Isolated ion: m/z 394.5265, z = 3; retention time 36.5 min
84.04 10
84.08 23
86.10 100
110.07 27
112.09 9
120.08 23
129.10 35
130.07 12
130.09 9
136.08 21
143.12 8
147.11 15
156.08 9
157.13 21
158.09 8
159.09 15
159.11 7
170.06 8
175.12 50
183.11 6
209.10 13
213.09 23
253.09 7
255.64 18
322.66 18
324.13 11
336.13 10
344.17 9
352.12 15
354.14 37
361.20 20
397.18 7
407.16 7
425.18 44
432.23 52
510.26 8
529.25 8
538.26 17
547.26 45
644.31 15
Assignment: TDHALPDAWR
Confidence in the match: 99%
Modified residues: none | Elemental formula: C52H76N16O16 | Precursor mass error: -4.1 ppm | Explained intensity: 70% | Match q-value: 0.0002 | From protein: corrinoid adenosyltransferase (NITMOv2_1603, A0A0K2GBQ9) | Protein positions: 2-11 | Protein's organism: Nitrospira moscoviensis | Order taken from the database: T1-H3
Peak annotations: 175.12 [y_1], 361.20 [y_2], 432.23 [y_3], 547.26 [y_4], 644.31 [y_5], 322.66 [y_5++], 354.14 [b_3], 425.18 [b_4], 538.26 [b_5], 158.09 [y_1-NH3], 344.17 [y_2-NH3], 529.25 [y_4-H2O], 336.13 [b_3-H2O], 407.16 [b_4-H2O], 397.18 [a_4], 510.26 [a_5], 209.10 [int HA], 213.09 [int PD], 253.09 [int DH], 324.13 [int DHA], 86.10 [immonium L/I], 110.07 [immonium H], 112.09 [immonium R-NH3], 159.09 [immonium W]

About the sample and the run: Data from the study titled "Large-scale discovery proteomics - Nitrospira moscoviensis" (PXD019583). Sample organism: Nitrospira moscoviensis. The sample: run type: fraction series; strain: M-1; genome: NZ_CP011801.1; material: cells; medium: NOB mineral salts medium with nitrite; setting: membrane bioreactor, steady state; extract: soluble protein fraction, high pH reversed-phase fractionated; fraction: high pH fraction 3. Peptides were produced with trypsin as the protease. MS instrument: Q Exactive.